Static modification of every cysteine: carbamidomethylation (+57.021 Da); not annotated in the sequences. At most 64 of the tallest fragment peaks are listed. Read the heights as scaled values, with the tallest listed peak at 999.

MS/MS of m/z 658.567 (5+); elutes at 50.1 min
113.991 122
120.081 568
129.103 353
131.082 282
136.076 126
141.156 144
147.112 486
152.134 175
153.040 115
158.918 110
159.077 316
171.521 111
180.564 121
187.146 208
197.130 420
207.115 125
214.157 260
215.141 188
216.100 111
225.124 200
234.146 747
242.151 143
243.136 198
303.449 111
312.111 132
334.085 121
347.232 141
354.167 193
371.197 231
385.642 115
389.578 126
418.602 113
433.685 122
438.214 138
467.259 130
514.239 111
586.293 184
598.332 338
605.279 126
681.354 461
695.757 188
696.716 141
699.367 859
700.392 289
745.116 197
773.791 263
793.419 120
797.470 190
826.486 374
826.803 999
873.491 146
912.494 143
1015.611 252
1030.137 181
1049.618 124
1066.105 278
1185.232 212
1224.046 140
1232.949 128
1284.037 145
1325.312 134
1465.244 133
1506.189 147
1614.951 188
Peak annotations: y(1) at 147.112; y(2) at 234.146; y(3) at 347.232; b(2) at 242.151; b(3) at 371.197; b(6) at 699.367; y(1)-H2O at 129.103; y(4)-NH3++ at 215.141; b(2)-NH3 at 225.124; b(3)-NH3 at 354.167; b(4)-NH3 at 467.259; b(6)-H2O at 681.354; a(2) at 214.157; immonium F at 120.081
Peptide candidates:
1. QIEINTISASFGGLASRTPAVHRHVLSVLSK [60%]
Precursor neutral mass: 3287.799 Da

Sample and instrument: Sample source (organism): Homo sapiens. Peptides were generated by digestion with trypsin. Dissociation method: HCD.